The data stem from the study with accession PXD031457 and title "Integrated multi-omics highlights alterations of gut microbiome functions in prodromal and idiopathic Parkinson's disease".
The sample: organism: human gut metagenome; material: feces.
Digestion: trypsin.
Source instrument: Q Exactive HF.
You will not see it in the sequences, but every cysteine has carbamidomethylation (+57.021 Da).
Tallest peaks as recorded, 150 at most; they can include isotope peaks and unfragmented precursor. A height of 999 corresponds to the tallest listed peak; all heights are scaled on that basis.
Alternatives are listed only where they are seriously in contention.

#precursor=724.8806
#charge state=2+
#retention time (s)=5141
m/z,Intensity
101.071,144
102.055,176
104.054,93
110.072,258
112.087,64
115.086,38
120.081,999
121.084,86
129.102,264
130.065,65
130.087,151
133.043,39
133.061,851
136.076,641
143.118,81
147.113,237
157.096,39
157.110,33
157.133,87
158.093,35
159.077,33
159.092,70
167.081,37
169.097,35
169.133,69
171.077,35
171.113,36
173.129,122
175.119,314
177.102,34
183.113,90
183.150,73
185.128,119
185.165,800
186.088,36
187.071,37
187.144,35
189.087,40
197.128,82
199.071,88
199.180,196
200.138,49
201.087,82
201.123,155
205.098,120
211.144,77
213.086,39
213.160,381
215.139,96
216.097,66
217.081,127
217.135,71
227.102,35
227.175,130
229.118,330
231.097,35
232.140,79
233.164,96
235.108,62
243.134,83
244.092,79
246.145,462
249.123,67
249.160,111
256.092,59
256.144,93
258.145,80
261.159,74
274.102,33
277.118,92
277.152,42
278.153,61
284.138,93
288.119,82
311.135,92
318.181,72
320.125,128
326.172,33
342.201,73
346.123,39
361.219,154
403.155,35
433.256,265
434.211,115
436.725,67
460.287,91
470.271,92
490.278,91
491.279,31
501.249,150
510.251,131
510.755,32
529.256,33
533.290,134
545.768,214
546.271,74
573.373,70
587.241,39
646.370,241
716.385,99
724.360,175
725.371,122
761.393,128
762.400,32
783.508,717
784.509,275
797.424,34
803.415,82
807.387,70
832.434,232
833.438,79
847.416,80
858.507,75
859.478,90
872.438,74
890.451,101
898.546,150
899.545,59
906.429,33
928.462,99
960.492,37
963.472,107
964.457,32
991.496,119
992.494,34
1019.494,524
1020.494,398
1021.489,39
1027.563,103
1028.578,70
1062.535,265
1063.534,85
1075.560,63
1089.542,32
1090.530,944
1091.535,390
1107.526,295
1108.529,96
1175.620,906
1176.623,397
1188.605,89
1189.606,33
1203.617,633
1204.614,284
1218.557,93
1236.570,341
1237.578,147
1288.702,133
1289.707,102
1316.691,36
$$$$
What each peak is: [(133.061, "y1+"), (246.145, "y2+"), (277.152, "b2+"), (433.256, "b3+"), (716.385, "b5+"), (803.415, "b6+"), (890.451, "b7+"), (1019.494, "b8+"), (510.251, "b8++"), (1090.530, "b9+"), (545.768, "b9++"), (1203.617, "b10+"), (1316.691, "b11+"), (229.118, "y2-NH3+"), (342.201, "y3-NH3+"), (872.438, "b7-H2O+"), (436.725, "b7-H2O++"), (501.249, "b8-H2O++"), (249.160, "a2+"), (991.496, "a8+"), (1062.535, "a9+"), (1175.620, "a10+"), (1288.702, "a11+"), (288.119, "internal SEA"), (587.241, "internal PWSSE"), (102.055, "immonium E"), (112.087, "immonium R-NH3"), (136.076, "immonium Y"), (159.092, "immonium W"), (510.755, "b8++ isotope"), (546.271, "b9++ isotope"), (992.494, "a8+ isotope"), (1020.494, "b8+ isotope"), (1021.489, "b8+ 2nd isotope"), (1063.534, "a9+ isotope"), (1091.535, "b9+ isotope"), (1176.623, "a10+ isotope"), (1204.614, "b10+ isotope"), (1289.707, "a11+ isotope")]
First choice: LYRPWSSEALLN
Probability correct: 99%
Modified residues: none
Calculated mass: 1447.7460 Da
Mass error: +0.5 ppm
Measured neutral mass: 1447.747 Da
Peptide ends: one end was not made by the enzyme